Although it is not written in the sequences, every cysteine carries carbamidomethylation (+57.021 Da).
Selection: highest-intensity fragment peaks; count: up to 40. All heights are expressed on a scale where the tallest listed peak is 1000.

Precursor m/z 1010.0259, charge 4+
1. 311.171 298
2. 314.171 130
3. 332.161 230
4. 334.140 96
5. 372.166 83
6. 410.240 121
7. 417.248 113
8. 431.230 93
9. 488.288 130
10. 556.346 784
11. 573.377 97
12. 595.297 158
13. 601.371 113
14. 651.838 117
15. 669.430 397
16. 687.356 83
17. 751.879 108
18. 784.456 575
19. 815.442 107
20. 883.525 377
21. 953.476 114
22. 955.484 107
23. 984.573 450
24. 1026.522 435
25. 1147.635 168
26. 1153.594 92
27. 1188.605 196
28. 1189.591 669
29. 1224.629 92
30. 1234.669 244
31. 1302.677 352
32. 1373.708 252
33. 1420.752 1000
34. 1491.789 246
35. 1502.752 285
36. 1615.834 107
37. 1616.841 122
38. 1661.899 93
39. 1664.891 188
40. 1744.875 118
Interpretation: LADAIERDAAYLAELETLDNGKPYAVSYTVDLPNVVK
Conf.: fairly high, 90%
Theoretical neutral mass: 4036.0681 Da; Precursor mass error: +1.6 ppm; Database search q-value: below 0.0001; Order not fixed by the main ion series: L1-A9, T17-K22, P23-V26, P33-K37
Peak annotations: 556.346 y5, 669.430 y6, 784.456 y7, 883.525 y8, 984.573 y9, 1147.635 y10, 1234.669 y11, 1664.891 y15, 955.484 b9, 1026.522 b10, 1189.591 b11, 595.297 b11²⁺, 1302.677 b12, 651.838 b12²⁺, 1373.708 b13, 687.356 b13²⁺, 1502.752 b14, 751.879 b14²⁺, 1615.834 b15, 1744.875 b16, 311.171 internal-PNV, 314.171 internal-AIE, 332.161 internal-PYA, 410.240 internal-PNVV, 431.230 internal-PYAV, 1616.841 b15 iso1

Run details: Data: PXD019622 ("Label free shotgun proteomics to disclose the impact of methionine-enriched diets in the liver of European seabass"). The sample comes from Dicentrarchus labrax. The sample: material: liver; time: 85 days of feeding. Peptides were produced with trypsin as the protease. The mass spectrometer used for acquisition was Q Exactive.